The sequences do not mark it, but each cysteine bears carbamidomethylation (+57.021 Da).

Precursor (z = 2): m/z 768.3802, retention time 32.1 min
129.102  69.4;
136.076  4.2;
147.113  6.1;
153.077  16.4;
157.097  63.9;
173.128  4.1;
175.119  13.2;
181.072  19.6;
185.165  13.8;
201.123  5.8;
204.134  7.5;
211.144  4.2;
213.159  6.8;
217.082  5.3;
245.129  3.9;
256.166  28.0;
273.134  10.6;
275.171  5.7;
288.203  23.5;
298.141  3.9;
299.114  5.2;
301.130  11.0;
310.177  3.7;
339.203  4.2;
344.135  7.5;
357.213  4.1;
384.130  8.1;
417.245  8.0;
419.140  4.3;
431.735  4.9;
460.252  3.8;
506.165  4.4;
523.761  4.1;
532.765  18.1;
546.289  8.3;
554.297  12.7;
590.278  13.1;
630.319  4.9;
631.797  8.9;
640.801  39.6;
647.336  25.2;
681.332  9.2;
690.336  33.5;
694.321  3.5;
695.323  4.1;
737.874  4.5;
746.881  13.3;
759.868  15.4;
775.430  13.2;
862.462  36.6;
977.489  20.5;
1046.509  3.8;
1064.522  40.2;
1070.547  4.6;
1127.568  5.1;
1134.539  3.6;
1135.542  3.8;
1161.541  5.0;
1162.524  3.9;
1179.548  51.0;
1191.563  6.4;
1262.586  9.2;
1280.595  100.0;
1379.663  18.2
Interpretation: (carb)-IVTDSDSKTEELR [secure]
Elemental formula: C62H106N18O27
Precursor mass error: -1.1 ppm
Taxon: Homo sapiens
Precursor neutral mass: 1534.746 Da
Fragment matches: 1280.595 y11, 129.102 a1, 157.097 b1, 1179.548 y10, 1064.522 y9, 640.801 y11^2+, 862.462 y7, 690.336 y12^2+, 256.166 b2, 647.336 y5, 288.203 y2, 977.489 y8, 1379.663 y12, 532.765 y9^2+, 759.868 prec-NH3^2+, 775.430 y6, 175.119 y1, 590.278 y10^2+, 1262.586 y11-H2O, 681.332 b12^2+, 631.797 y11-H2O^2+, 546.289 y4, 417.245 y3, 201.123 internal VT, 217.082 internal TD, 1161.541 y10-H2O, 431.735 y7^2+, 419.140 internal TDSD, 339.203 b3-H2O, 523.761 y9-H2O^2+, 357.213 b3, 173.128 internal VT-CO, 1162.524 y10-NH3, 1046.509 y9-H2O

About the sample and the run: Species: Homo sapiens. The sample: clinical group: histologically normal; time: adult; material: natural killer cells; extract: basic reversed-phase peptide fractionation; method: basic reversed-phase fractionation, LTQ Orbitrap Elite; fraction: 01. Digestion was done with trypsin. Method used for fragmentation: HCD.